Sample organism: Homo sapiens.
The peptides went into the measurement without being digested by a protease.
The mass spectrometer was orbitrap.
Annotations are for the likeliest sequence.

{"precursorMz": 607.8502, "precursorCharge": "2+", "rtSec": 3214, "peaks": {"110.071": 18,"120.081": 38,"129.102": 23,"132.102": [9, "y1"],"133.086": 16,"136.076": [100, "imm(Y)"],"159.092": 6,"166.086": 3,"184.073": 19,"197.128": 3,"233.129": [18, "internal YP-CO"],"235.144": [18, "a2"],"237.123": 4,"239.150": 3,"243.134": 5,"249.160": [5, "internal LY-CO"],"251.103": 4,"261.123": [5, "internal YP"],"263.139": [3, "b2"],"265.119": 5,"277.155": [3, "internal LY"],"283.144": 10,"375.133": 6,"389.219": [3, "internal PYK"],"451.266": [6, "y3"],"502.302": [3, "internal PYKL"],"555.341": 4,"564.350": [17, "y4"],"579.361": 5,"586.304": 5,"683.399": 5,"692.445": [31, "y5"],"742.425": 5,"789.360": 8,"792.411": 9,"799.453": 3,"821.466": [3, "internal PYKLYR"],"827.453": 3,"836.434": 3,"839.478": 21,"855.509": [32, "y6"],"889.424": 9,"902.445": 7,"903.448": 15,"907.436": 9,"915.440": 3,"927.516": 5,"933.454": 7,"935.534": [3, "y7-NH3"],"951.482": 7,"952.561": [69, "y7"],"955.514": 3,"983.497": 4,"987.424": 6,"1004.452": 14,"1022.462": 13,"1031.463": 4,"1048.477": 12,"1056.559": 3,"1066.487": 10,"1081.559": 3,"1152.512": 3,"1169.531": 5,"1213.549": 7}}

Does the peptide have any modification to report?
Modifications to report: none.

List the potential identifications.
1. VYPYKLYRL (prob. 0.99)